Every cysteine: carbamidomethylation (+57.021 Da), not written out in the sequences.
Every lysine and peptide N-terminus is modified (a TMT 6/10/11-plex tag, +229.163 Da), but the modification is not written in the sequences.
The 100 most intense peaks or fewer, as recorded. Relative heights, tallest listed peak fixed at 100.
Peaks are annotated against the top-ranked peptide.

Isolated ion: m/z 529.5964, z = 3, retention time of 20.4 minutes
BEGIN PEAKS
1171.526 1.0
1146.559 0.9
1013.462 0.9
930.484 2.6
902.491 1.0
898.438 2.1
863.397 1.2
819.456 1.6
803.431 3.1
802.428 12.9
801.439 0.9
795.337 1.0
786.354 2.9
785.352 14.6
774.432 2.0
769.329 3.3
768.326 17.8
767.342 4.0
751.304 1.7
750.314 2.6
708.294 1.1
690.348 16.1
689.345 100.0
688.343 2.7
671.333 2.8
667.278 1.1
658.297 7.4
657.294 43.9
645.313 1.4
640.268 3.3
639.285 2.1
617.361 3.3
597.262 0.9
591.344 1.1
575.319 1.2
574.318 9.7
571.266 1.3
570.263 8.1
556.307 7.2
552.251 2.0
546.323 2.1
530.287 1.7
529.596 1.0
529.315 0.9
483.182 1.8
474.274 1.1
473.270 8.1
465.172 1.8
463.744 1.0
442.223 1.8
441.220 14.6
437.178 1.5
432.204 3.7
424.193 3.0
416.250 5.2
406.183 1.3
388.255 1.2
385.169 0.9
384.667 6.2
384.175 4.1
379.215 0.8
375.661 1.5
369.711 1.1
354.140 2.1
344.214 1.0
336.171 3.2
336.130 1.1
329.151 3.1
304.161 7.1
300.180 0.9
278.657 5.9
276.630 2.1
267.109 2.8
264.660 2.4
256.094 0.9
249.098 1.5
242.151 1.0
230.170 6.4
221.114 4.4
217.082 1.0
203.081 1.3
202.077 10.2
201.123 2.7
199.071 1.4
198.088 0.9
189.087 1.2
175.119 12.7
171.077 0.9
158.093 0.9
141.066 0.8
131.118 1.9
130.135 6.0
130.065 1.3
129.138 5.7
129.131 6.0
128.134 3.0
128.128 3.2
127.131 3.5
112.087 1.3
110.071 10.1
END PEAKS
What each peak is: 110.071 imm H, 112.087 imm R-17, 127.131 tag reporter, 128.128 tag reporter, 128.134 tag reporter, 129.131 tag reporter, 129.138 tag reporter, 130.135 tag reporter, 158.093 y1-17, 175.119 y1, 189.087 int TD-28, 199.071 int TD-18, 217.082 int TD, 221.114 y3^2, 230.170 tag ion, 242.151 int LQ, 249.098 int EH-18, 267.109 int EH, 276.630 y4-18^2, 304.161 y2, 329.151 y5^2, 336.130 int SEH-18, 354.140 int SEH, 384.175 y6-18^2, 384.667 y6-17^2, 385.169 y6-17^2 isotope, 388.255 a1, 416.250 b1, 424.193 y3-17, 441.220 y3, 442.223 y3 isotope, 473.270 b2, 474.274 b2 isotope, 483.182 int SEHE, 529.596 parent^3, 546.323 a3, 552.251 y4-18, 556.307 b3-18, 570.263 y4, 571.266 y4 isotope, 574.318 b3, 575.319 b3 isotope, 639.285 y5-18, 640.268 y5-17, 657.294 y5, 658.297 y5 isotope, 671.333 b4-18, 689.345 b4, 690.348 b4 isotope, 767.342 y6-18, 768.326 y6-17, 769.329 y6-17 isotope, 774.432 a5, 785.352 y6, 786.354 y6 isotope, 802.428 b5, 803.431 b5 isotope, 898.438 y7, 902.491 a6, 930.484 b6, 1013.462 y8, 1146.559 b8, 1171.526 y10
Proposed peptide: WGTDLQSEHER - secure
Mods: only the fixed ones; Formula: C65[13C]4H104N19[15N]O23; Precursor mass error: -0.9 ppm; Neutral mass: 1585.767 Da

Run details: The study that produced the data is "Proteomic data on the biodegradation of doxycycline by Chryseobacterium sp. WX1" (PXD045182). Species: Chryseobacterium sp. P567. The sample: strain: WX1; material: cells; time: 24 h; medium: doxycycline degradation medium. The proteins had been digested by trypsin. Which instrument and fragmentation? Orbitrap Exploris 480 and HCD.